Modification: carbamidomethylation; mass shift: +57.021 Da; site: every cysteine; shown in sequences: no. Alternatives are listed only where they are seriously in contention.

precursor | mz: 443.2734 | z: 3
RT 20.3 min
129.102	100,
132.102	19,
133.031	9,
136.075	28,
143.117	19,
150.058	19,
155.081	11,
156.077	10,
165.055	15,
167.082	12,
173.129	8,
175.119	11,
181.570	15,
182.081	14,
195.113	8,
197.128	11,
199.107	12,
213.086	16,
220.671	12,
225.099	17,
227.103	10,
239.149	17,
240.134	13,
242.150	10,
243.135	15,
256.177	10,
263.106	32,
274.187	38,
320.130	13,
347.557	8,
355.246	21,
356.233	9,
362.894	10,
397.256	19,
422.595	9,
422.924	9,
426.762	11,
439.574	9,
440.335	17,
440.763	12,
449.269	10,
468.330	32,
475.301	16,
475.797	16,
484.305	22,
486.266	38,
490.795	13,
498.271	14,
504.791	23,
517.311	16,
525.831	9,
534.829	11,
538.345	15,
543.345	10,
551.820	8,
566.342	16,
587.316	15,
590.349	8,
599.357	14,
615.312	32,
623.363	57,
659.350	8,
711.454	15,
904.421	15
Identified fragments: 132.102 -> y(1) +L | 256.177 -> b(2) +VR | 355.246 -> b(3) +V | 468.330 -> b(4) +I | 711.454 -> b(6) +KD | 356.233 -> b(6)++ | 484.305 -> b(8)++ +KQ | 534.829 -> b(9)++ +T | 242.150 -> y(2)-H2O | 243.135 -> y(2)-NH3 | 599.357 -> y(5)-H2O | 239.149 -> b(2)-NH3 | 475.301 -> b(8)-H2O++ | 475.797 -> b(8)-NH3++ | 525.831 -> b(9)-H2O++ | 590.349 -> b(10)-NH3++ | 440.335 -> a(4) | 486.266 -> internal KQTQ
Proposed sequence: VRVIKDKQTQL (confidence 0.99)
Modified residues: none | Theoretical neutral mass: 1326.7983 Da | Error: +0.0 ppm | Intensity explained: 27% | Bond coverage: 7 of 10 | Stretches of unproven order: V1-R2, K5-D6, K7-Q8

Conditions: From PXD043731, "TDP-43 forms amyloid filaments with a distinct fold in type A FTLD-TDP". The sample material stems from Homo sapiens. Enzyme: chymotrypsin. Acquisition: HCD on Orbitrap Eclipse.